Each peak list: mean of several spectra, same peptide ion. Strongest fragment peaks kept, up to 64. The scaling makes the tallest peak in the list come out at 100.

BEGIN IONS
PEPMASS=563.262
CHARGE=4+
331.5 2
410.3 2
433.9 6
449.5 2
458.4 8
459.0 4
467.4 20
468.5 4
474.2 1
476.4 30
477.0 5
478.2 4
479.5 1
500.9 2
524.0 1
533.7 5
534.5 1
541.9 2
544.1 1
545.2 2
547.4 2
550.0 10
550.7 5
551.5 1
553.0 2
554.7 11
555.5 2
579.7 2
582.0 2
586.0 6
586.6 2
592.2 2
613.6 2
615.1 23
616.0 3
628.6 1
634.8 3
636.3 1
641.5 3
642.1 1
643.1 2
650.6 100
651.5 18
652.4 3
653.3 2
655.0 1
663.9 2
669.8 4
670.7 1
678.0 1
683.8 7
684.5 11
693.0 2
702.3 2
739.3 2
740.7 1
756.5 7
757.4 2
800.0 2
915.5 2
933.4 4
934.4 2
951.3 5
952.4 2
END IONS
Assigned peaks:
y7	739.3
y9(2+) +PD	476.4
y21(3+)	684.5
b11(2+)	550.7
b13(2+) +AG	615.1
b14(2+) +A	650.6
b16(2+) +PD	756.5
b17(2+) +S	800.0
Candidate sequences: {"KAEGEREGEGGAGAPDSSSFSPK": 0.99}
PTMs: none
Chemical formula: C92H144N28O38
Bonds covered: 6 of 22

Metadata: The material is from Rattus norvegicus. MS/MS fragmentation: CID. Low-resolution MS/MS; allow 0.5 m/z on fragment masses.